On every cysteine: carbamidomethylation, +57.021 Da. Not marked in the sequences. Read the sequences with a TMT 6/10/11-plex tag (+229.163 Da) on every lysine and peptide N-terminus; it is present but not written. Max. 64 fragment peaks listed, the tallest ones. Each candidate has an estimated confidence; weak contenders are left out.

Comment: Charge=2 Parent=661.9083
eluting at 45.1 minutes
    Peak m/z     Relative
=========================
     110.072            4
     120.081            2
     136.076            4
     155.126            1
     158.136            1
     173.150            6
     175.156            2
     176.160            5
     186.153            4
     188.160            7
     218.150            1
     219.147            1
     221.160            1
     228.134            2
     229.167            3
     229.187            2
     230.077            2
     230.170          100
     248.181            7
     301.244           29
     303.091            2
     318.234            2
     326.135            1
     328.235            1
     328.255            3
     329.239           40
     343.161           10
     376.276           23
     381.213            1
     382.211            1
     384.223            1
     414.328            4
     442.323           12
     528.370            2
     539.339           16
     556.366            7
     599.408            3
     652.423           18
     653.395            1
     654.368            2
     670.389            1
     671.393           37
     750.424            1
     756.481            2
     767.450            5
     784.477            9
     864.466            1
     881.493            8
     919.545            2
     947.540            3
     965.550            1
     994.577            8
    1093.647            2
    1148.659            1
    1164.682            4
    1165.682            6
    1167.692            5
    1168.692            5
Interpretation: VINDLYK
ID confidence: confident
Modified residues: only the fixed ones
Chemical formula: C56[13C]8H105N11[15N]2O16
Calculated mass: 1321.8011 Da
Precursor mass error: +0.7 ppm
Explained intensity: 80%
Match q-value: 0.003
Protein's organism: Plasmodium falciparum
Precursor neutral mass: 1321.802 Da
Order not fixed by the main ion series: none
Interpreted peaks: [(136.076, "imm. Y"), (228.134, "int(IN)"), (230.077, "int(ND)"), (230.170, "cleaved tag"), (301.244, "a1"), (329.239, "b1"), (343.161, "int(IND)"), (376.276, "y1"), (414.328, "a2"), (442.323, "b2"), (528.370, "a3"), (539.339, "y2"), (556.366, "b3"), (652.423, "y3"), (653.395, "p-NH3++"), (654.368, "b4-NH3"), (671.393, "b4"), (750.424, "y4-NH3"), (756.481, "a5"), (767.450, "y4"), (784.477, "b5"), (864.466, "y5-NH3"), (881.493, "y5"), (919.545, "a6"), (947.540, "b6"), (994.577, "y6")]

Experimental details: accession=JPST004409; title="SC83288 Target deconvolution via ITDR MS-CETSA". Derived from Plasmodium falciparum. Recorded for this sample: run type: fraction series; material: live cells; treatment: SC83288 dose series and vehicle (DMSO); thermal challenge temperature: 37 °C; TMT channels: 10-point SC83288 concentration range and DMSO; fraction: 8. Protease for the digest: trypsin. Acquisition details: instrument Q Exactive, fragmentation HCD.